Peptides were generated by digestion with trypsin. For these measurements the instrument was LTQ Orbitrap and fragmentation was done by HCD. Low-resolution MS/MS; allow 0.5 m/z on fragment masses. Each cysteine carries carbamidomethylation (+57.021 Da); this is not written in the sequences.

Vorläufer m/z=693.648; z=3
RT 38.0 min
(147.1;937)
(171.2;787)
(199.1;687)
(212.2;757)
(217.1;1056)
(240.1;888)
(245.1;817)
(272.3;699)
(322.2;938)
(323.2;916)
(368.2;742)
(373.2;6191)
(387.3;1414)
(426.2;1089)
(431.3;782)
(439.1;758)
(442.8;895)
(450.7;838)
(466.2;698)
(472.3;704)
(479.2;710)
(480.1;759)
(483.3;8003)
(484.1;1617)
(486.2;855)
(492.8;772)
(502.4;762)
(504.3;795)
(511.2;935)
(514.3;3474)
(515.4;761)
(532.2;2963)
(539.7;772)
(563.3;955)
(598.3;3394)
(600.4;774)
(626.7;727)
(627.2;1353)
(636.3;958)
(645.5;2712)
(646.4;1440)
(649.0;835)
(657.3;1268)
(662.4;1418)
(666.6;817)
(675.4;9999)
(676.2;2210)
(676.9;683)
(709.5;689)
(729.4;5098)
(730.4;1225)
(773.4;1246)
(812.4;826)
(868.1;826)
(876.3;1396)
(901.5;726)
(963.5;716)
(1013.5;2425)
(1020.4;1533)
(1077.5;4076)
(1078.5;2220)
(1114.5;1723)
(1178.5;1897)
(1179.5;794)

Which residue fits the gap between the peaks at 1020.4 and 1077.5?
Observed 57.1, residue mass 57.0, matched to glycine (G).

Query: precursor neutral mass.
That works out to 2077.922 Da: (m/z − 1.00728) × 3.

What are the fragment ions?
272.3 y2
426.2 y4
483.3 y5
598.3 y6
729.4 y7
876.3 y8
963.5 y9
1020.4 y10
1077.5 y11
1178.5 y12
199.1 b2
532.2 b5
773.4 b7
387.3 b7++
901.5 b8
675.4 b13++
466.2 y5-NH3
514.3 b5-H2O
171.2 a2
504.3 a5
645.5 b6 or y13-NH3++
515.4 b5-H2O isotope
730.4 y7 isotope
1078.5 y11 isotope
1179.5 y12 isotope

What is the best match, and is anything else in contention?
TPM(+15.99)SVLQQTGGSM(+15.99)MDGPGPR
Chance of being right: 0.95
Runners-up: TPM(+15.99)SVLQQTGGSMM(+15.99)DGPGPR [0.05]